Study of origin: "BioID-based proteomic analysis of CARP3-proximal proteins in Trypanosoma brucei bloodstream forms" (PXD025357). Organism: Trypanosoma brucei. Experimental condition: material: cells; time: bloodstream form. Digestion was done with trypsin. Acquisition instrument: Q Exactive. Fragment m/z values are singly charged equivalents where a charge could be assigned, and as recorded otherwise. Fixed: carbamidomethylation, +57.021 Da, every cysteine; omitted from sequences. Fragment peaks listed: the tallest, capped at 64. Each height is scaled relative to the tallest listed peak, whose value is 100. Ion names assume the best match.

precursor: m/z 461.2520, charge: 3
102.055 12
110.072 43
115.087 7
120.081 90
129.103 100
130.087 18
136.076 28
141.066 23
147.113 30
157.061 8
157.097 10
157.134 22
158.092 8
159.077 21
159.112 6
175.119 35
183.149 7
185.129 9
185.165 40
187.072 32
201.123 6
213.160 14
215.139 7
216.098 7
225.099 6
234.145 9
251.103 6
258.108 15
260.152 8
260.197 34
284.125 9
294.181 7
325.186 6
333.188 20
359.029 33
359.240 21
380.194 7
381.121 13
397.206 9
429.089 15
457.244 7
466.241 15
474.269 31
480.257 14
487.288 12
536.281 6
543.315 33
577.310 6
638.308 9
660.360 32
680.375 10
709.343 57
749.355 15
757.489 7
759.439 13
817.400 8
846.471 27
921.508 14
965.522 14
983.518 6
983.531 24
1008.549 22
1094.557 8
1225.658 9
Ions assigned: y1 175.119, y3 359.240, y4 474.269, y6 660.360, y7 759.439, y8 846.471, y9 983.531, y11 1225.658, b2 157.097, b5 536.281, b11 1094.557, y1-NH3 158.092, y4-NH3 457.244, y9-H2O 965.522, a2 129.103, LEH internal 380.194, imm(E) 102.055, imm(H) 110.072
Assignment: GVLEHSVSVDALR (99%)
Modified residues: none; Stretches of unproven order: G1-V2, L3-E4, S8-V9